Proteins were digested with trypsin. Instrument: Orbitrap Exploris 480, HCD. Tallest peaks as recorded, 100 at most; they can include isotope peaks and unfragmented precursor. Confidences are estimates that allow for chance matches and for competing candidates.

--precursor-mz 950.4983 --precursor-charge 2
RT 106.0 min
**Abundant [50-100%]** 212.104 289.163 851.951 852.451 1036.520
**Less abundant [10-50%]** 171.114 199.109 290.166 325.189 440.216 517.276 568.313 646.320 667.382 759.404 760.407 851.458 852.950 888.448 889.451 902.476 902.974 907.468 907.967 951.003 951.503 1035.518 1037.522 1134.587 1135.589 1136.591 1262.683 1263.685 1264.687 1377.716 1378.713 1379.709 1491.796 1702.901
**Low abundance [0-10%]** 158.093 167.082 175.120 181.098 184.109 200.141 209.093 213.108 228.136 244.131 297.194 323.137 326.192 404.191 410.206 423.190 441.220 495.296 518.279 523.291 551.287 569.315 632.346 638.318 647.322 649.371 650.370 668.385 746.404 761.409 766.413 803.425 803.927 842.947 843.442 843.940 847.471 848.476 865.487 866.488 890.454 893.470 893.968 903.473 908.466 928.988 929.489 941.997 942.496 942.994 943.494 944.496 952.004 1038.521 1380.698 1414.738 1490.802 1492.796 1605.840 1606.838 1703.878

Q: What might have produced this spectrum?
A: PTPNIDKVFEIEIDGGR
Estimated probability: 99%

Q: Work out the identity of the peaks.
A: 289.163 -> y3, 1035.518 -> y9, 1134.587 -> y10, 440.216 -> internal-PNID, 325.189 -> internal-PNI, 171.114 -> a2, 1377.716 -> y12, 199.109 -> b2, 888.448 -> y8, 759.404 -> y7, 889.451 -> y8 13C, 1262.683 -> y11, 568.313 -> internal-PNIDK, 290.166 -> y3 13C, 760.407 -> y7 13C, 646.320 -> y6, 667.382 -> internal-PNIDKV, 517.276 -> y5, 441.220 -> internal-PNID 13C, 181.098 -> b2-H2O, 668.385 -> internal-PNIDKV 13C, 404.191 -> y4, 175.120 -> y1, 569.315 -> internal-PNIDK 13C, 410.206 -> b4, 647.322 -> y6 13C, 326.192 -> internal-PNI 13C, 523.291 -> b5, 518.279 -> y5 13C, 638.318 -> b6, 890.454 -> y8 13C2, 495.296 -> a5, 847.471 -> b8-H2O, 158.093 -> y1-NH3, 1490.802 -> y13, 766.413 -> b7, 865.487 -> b8, 761.409 -> y7 13C2, 866.488 -> b8 13C

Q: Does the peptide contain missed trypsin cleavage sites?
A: After K7; 1 in total.